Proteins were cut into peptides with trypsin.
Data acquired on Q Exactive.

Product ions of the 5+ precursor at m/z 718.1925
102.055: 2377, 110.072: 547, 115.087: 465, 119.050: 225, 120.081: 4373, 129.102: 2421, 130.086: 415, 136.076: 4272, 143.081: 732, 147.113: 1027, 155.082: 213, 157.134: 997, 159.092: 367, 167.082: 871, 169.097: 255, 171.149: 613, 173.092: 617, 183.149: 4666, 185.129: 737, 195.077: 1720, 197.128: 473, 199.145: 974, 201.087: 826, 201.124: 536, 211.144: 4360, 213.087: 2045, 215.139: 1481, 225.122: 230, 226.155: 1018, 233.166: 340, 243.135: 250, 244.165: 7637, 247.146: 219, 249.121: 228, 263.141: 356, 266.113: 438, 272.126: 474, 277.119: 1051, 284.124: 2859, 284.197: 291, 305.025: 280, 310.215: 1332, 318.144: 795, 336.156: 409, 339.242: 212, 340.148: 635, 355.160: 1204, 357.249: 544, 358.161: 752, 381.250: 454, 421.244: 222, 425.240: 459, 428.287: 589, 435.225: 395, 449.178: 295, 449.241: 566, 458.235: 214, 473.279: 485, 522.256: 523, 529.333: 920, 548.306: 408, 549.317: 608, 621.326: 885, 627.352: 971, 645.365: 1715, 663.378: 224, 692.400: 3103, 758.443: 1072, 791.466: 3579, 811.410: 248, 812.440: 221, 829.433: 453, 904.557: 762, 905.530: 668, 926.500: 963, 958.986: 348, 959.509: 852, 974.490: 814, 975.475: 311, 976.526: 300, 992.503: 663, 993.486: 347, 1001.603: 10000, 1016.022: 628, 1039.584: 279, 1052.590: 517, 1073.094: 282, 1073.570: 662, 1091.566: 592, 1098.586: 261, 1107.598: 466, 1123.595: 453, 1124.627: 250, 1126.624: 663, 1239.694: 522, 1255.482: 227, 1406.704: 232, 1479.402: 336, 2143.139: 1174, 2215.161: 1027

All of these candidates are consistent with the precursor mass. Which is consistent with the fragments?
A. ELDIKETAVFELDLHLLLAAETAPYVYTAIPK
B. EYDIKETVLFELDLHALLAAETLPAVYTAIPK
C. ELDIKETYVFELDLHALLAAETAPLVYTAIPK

C fits best.

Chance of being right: 99%
Peak labels: 102.055 [a1] | 110.072 [immonium H] | 115.087 [internal AA-CO] | 120.081 [immonium F] | 129.102 [y1-H2O] | 130.086 [y1-NH3] | 136.076 [immonium Y] | 143.081 [internal AA] | 147.113 [y1] | 155.082 [internal TA-H2O] | 157.134 [internal AL-CO] | 169.097 [internal AP] | 173.092 [internal TA] | 183.149 [internal PL-CO] | 185.129 [internal AL] | 201.087 [internal AE] | 211.144 [internal PL] | 215.139 [a2] | 225.122 [b2-H2O] | 226.155 [y2-H2O] | 243.135 [b2] | 244.165 [y2] | 247.146 [internal VF] | 263.141 [internal YV] | 272.126 [internal AAE] | 277.119 [internal FE] | 310.215 [internal PLV] | 318.144 [internal YTA-H2O] | 336.156 [internal YTA] | 339.242 [y3-H2O] | 340.148 [b3-H2O] | 357.249 [y3] | 358.161 [b3] | 381.250 [internal APLV] | 428.287 [y4] | 435.225 [internal VYTA] | 449.241 [internal YTAI] | 473.279 [internal PLVY] | 522.256 [internal KETY] | 529.333 [y5] | 645.365 [internal PLVYTA] | 692.400 [y6] | 791.466 [y7] | 811.410 [b7-H2O] | 829.433 [b7] | 904.557 [y8] | 958.986 [b16++] | 974.490 [b8-H2O] | 975.475 [b8-NH3] | 992.503 [b8] | 1001.603 [y9] | 1039.584 [y28+++] | 1091.566 [b9] | 1098.586 [b19-H2O++] | 1107.598 [b19++] | 1239.694 [y23-H2O++] | 2143.139 [b18]